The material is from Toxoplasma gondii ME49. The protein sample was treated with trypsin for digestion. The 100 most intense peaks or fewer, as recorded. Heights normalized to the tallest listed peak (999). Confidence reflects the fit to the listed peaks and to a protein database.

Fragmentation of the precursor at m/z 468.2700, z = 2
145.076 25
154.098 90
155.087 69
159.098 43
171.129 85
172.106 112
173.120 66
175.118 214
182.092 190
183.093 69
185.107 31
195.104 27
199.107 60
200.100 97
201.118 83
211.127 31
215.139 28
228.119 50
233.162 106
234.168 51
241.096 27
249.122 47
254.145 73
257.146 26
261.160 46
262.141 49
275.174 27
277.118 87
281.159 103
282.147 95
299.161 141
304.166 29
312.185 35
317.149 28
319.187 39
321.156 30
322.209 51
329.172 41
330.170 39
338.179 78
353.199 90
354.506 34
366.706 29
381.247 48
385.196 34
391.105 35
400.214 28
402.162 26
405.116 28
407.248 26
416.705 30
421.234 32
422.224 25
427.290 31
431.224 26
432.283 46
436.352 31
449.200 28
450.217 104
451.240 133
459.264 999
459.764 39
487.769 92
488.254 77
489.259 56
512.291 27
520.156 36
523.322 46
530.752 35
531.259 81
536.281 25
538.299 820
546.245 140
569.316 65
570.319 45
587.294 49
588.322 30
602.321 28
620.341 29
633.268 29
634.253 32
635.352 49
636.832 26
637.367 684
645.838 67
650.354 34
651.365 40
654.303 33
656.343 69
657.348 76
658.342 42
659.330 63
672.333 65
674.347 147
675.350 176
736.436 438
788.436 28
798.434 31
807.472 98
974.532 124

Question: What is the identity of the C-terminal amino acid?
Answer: Arginine, R.

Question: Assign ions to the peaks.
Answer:
| m/z | ion |
|---|---|
| 175.12 | y1 +R |
| 338.18 | y2 +Y |
| 538.30 | y4 +SL |
| 637.37 | y5 +V |
| 319.19 | y5++ |
| 736.44 | y6 +V |
| 807.47 | y7 +A |
| 200.10 | b2 +QA |
| 321.16 | y2-NH3 |
| 620.34 | y5-NH3 |
| 182.09 | b2-H2O |
| 281.16 | b3-H2O |
| 282.15 | b3-NH3 |
| 172.11 | a2 |
| 459.26 | p-H2O++ |
| 459.76 | p-H2O++ 13C |

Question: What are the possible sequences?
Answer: QAVVSLYR
How sure: 99%